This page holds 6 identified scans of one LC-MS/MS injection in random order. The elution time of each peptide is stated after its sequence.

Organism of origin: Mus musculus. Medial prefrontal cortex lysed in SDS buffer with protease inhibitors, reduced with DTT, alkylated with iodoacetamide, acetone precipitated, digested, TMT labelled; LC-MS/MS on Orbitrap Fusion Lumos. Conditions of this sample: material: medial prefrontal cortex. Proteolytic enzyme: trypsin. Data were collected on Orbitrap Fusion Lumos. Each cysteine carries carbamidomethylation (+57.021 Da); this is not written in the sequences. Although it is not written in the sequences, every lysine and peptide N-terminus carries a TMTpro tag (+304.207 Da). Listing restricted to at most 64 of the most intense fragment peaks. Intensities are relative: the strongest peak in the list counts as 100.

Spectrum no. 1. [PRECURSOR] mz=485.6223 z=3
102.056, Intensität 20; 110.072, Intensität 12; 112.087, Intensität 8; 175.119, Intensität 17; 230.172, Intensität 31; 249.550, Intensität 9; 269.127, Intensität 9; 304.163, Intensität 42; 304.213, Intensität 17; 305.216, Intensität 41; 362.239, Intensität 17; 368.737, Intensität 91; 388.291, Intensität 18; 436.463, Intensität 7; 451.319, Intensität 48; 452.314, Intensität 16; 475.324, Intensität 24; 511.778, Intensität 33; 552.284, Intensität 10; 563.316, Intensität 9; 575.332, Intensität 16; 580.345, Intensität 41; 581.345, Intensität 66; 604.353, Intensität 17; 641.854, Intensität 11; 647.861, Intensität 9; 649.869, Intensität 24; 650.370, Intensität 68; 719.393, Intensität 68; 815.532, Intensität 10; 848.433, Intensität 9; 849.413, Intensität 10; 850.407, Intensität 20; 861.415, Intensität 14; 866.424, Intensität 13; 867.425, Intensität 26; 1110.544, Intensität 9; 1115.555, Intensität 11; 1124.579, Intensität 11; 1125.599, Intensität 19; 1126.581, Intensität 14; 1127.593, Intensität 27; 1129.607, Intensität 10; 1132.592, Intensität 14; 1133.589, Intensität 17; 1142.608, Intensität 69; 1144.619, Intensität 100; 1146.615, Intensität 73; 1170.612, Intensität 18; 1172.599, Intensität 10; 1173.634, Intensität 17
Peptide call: GLEDERK
Assignment confidence: very high
Peak identities: 102.056 [E immonium] | 112.087 [R-NH3 immonium] | 304.213 [y2²⁺] | 305.216 [tag ion] | 362.239 [b1] | 368.737 [y3²⁺] | 451.319 [y1] | 475.324 [b2] | 604.353 [b3] | 719.393 [b4] | 848.433 [b5]
Retention time: 22.2 min

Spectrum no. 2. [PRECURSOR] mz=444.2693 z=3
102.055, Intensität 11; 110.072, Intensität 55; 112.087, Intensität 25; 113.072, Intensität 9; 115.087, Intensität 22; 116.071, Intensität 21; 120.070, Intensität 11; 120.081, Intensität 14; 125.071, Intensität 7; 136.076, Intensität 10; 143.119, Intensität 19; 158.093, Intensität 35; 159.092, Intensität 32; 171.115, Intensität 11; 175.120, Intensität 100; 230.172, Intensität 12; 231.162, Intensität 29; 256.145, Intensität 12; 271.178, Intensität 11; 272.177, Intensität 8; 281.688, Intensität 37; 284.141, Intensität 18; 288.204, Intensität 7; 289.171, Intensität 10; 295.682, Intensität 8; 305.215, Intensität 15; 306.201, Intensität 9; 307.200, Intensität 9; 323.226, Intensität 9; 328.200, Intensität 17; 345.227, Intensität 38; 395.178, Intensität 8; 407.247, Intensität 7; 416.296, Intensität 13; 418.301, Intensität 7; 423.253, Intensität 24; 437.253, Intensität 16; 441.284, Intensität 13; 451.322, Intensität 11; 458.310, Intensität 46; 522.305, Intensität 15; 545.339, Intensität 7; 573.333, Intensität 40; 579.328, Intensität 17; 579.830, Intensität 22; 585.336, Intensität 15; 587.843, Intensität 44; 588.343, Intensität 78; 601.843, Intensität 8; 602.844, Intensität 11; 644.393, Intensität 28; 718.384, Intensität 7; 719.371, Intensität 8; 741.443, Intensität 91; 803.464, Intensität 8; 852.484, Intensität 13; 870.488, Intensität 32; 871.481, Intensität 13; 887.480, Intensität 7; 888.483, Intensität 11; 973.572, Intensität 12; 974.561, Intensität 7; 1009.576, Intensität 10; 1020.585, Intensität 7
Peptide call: REPWIGLR
Assignment confidence: very high
Peak identities: 102.055 [E immonium] | 112.087 [R-NH3 immonium] | 143.119 [internal IG-CO] | 158.093 [y1-NH3] | 159.092 [W immonium] | 171.115 [internal IG] | 175.120 [y1] | 231.162 [b1²⁺] | 256.145 [internal PW-CO] | 271.178 [y2-NH3] | 284.141 [internal PW] | 288.204 [y2] | 295.682 [b2²⁺] | 305.215 [tag ion] | 328.200 [y3-NH3] | 345.227 [y3] | 437.253 [b4²⁺] | 441.284 [y4-NH3] | 458.310 [y4] | 522.305 [b6²⁺] | 573.333 [b2-NH3] | 644.393 [y5] | 741.443 [y6] | 852.484 [y7-H2O] | 870.488 [y7]
Retention time: 32.9 min

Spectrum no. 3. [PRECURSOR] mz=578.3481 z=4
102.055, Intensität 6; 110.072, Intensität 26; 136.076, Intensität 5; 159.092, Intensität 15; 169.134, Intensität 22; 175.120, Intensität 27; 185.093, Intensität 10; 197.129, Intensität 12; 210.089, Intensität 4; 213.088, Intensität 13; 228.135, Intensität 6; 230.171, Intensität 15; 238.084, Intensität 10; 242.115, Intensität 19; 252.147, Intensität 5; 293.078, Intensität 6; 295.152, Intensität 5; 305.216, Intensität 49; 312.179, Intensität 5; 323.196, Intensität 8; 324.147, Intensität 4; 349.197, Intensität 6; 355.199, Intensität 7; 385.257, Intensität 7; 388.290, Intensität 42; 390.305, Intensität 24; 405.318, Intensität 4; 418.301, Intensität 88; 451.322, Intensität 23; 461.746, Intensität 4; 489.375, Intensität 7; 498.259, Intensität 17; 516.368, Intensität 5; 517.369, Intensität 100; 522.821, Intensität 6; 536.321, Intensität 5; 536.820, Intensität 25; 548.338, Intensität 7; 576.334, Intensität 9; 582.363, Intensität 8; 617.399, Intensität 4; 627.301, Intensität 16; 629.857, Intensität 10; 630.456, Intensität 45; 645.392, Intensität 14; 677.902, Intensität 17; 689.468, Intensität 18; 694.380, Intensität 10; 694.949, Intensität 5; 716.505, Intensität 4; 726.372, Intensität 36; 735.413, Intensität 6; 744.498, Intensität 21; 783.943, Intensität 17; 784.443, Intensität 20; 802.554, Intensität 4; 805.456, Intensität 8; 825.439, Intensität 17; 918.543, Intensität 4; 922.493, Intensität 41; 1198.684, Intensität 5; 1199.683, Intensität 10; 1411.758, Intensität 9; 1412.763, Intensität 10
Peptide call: IVLNPDKPVVEWHR
Assignment confidence: very high
Peak identities: 102.055 [E immonium] | 110.072 [H immonium] | 159.092 [W immonium] | 169.134 [internal PV-CO] | 175.120 [y1] | 185.093 [internal PD-CO] | 197.129 [internal PV] | 213.088 [internal PD] | 228.135 [internal LN] | 295.152 [y2-NH3] | 305.216 [tag ion] | 312.179 [y2] | 324.147 [internal WH] | 390.305 [a1] | 418.301 [b1] | 461.746 [y7²⁺] | 489.375 [a2] | 498.259 [y3] | 517.369 [b2] | 548.338 [internal DK] | 627.301 [y4] | 630.456 [b3] | 645.392 [internal PDK] | 677.902 [y8²⁺] | 694.949 [b7²⁺] | 716.505 [a4] | 726.372 [y5] | 735.413 [y9²⁺] | 744.498 [b4] | 783.943 [y10²⁺] | 784.443 [y10²⁺+i] | 825.439 [y6] | 922.493 [y7]
Retention time: 38.9 min

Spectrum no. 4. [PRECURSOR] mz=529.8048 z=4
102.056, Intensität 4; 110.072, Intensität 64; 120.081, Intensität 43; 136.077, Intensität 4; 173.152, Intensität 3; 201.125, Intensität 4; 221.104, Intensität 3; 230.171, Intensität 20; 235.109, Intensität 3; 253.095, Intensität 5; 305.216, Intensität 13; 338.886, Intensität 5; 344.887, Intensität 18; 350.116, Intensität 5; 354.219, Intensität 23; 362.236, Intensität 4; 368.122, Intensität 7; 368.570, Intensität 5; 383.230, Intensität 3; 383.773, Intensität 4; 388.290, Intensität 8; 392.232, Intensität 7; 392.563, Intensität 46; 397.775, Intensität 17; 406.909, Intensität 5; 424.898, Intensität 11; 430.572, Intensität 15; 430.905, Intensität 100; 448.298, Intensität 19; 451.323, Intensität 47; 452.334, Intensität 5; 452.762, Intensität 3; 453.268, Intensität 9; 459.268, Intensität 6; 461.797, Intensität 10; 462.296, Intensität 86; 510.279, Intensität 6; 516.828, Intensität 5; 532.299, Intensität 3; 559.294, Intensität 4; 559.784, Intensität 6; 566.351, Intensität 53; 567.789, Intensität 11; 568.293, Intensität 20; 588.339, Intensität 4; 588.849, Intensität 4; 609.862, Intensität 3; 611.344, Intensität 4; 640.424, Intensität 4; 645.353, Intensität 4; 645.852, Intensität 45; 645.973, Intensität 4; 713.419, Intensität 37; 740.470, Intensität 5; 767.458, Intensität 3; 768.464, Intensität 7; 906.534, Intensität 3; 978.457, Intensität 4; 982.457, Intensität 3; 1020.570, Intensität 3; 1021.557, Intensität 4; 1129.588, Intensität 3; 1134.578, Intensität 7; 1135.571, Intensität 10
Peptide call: GKEHDDIFDK
Assignment confidence: very high
Peak identities: 102.056 [E immonium] | 110.072 [H immonium] | 120.081 [F immonium] | 253.095 [internal HD] | 305.216 [tag ion] | 354.219 [b4³⁺] | 362.236 [b1] | 368.122 [internal HDD] | 392.563 [b5³⁺] | 397.775 [b2²⁺] | 430.905 [b6³⁺] | 451.323 [y1] | 462.296 [b3²⁺] | 566.351 [y2] | 588.339 [b5²⁺] | 645.852 [b6²⁺] | 713.419 [y3]
Retention time: 29.6 min

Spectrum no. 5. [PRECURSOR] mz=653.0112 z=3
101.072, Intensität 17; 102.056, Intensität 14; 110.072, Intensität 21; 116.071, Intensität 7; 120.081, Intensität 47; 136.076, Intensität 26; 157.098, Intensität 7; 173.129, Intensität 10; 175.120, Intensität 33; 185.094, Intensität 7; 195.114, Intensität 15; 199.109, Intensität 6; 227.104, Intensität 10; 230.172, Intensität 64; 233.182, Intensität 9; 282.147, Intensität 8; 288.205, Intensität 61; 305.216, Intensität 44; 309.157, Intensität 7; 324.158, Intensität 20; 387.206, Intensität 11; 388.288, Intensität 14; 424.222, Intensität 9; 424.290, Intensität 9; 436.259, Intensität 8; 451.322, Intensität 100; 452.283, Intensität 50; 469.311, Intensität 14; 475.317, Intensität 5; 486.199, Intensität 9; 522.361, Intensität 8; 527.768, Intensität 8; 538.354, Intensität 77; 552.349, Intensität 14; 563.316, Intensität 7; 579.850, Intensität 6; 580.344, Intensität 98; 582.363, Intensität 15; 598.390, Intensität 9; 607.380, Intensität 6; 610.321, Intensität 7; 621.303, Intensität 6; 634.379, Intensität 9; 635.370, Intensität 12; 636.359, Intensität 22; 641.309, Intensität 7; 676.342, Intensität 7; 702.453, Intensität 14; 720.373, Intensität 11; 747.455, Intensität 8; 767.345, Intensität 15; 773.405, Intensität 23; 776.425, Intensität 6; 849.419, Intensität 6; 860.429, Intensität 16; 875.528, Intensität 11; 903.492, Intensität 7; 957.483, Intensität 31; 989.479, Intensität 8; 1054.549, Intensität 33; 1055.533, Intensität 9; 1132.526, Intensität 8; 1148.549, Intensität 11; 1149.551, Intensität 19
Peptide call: FQPPEPPSPWSDIR
Assignment confidence: very high
Peak identities: 101.072 [Q immonium] | 102.056 [E immonium] | 120.081 [F immonium] | 175.120 [y1] | 282.147 [internal PPS] | 288.205 [y2] | 305.216 [tag ion] | 324.158 [internal PPE] | 387.206 [y6²⁺] | 424.290 [a1] | 452.283 [b1] | 486.199 [internal PWSD] | 527.768 [y9²⁺] | 552.349 [a2] | 563.316 [b2-NH3] | 580.344 [b2] | 676.342 [y5] | 773.405 [y6] | 860.429 [y7] | 903.492 [b5] | 957.483 [y8] | 1054.549 [y9]
Retention time: 47.0 min

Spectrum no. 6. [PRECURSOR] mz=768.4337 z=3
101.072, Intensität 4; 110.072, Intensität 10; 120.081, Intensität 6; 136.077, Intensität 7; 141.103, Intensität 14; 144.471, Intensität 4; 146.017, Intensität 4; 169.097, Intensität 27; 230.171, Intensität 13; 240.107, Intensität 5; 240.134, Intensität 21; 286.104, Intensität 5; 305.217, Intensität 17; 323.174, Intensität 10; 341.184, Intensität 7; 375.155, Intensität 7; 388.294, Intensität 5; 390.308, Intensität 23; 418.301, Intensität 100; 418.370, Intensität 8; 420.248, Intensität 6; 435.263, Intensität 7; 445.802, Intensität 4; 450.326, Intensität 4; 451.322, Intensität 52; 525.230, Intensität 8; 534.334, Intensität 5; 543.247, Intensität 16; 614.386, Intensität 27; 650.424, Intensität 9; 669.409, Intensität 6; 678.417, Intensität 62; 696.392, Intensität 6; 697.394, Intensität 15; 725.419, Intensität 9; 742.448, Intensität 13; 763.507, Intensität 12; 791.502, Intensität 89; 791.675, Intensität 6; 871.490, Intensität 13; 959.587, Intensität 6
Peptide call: IPYLPAATSDVEQYK
Assignment confidence: very high
Peak identities: 101.072 [Q immonium] | 136.077 [Y immonium] | 141.103 [internal PA-CO] | 169.097 [internal PA] | 240.134 [internal PAA] | 305.217 [tag ion] | 341.184 [internal PAAT] | 375.155 [internal ATSD] | 390.308 [a1] | 418.301 [b1] | 451.322 [y1] | 543.247 [internal PAATSD] | 614.386 [y2] | 650.424 [a3] | 678.417 [b3] | 725.419 [y3-NH3] | 742.448 [y3] | 763.507 [a4] | 791.502 [b4] | 871.490 [y4] | 959.587 [b6]
Retention time: 48.7 min